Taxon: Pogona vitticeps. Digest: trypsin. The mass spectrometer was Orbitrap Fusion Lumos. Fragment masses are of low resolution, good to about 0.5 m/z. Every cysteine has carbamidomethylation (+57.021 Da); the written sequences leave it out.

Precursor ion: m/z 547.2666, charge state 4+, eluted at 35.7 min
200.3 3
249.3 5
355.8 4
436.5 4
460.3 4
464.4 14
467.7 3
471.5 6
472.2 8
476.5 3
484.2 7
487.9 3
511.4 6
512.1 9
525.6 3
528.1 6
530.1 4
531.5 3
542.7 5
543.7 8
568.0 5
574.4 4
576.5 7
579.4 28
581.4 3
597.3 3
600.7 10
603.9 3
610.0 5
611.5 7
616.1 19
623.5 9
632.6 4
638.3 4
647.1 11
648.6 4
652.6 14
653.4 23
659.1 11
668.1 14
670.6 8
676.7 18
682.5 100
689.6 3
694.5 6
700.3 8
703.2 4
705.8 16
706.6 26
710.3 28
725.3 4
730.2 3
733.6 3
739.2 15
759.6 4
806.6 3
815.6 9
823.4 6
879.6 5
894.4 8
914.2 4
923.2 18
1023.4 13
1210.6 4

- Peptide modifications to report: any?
  Nope.

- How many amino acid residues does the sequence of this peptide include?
  Its length is 19 residues.

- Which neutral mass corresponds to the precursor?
  Neutral mass = 4 × (m/z − 1.00728) = 2185.037 Da.

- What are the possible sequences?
    AAAQSKLNNHKEAIMDCER, secure

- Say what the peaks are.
  y3 (464.4); y4 (579.4); y5 (710.3); y5 2+ (355.8); y6 (823.4); y7 (894.4); y8 (1023.4); y9 2+ (576.5); y13 2+ (815.6); y14 2+ (879.6); y15 2+ (923.2); y18 3+ (705.8); b7 (670.6); b12 2+ (647.1); b13 2+ (682.5); b14 2+ (739.2); b7-NH3 (653.4); b7-H2O or y16-H2O 3+ (652.6)